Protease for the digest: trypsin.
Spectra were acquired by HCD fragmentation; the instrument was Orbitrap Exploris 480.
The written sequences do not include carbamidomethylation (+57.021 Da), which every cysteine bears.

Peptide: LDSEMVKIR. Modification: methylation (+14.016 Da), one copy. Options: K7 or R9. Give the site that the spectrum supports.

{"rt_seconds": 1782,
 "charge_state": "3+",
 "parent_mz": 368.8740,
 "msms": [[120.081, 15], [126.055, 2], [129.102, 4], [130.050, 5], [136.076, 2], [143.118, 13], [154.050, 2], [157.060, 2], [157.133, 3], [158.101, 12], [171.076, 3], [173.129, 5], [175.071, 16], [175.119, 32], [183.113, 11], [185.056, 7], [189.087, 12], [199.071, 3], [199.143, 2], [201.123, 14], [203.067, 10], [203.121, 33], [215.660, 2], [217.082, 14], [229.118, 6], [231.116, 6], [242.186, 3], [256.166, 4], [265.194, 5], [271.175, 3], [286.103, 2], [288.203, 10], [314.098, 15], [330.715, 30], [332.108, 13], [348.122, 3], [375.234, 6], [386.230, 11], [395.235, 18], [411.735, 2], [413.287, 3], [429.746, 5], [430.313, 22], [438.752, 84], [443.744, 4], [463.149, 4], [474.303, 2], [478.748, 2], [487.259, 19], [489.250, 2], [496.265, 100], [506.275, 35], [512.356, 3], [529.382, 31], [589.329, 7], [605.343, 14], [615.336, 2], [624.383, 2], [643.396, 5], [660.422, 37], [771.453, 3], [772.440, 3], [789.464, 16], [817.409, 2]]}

It sits on K7: LDSEMVK(me)IR. Ion(s) y1 at 175.119, y2 at 288.203 and b7 at 817.409: match for K7, no match for R9.

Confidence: probable, 90%
Marked peaks:
175.12  y1
288.20  y2
430.31  y3
215.66  y3^2
529.38  y4
265.19  y4^2
660.42  y5
330.72  y5^2
789.46  y6
395.24  y6^2
438.75  y7^2
496.27  y8^2
229.12  b2
817.41  b7
271.18  y2-NH3
413.29  y3-NH3
512.36  y4-NH3
643.40  y5-NH3
771.45  y6-H2O
772.44  y6-NH3
386.23  y6-H2O^2
429.75  y7-H2O^2
487.26  y8-H2O^2
201.12  a2
175.07  int(DS-CO)
185.06  int(DS-H2O)
189.09  int(SE-CO)
199.07  int(SE-H2O)
203.07  int(DS)
203.12  int(MV-CO)
217.08  int(SE)
231.12  int(MV)
242.19  int(VK(me))
314.10  int(DSE-H2O)
332.11  int(DSE)
348.12  int(SEM)
463.15  int(DSEM)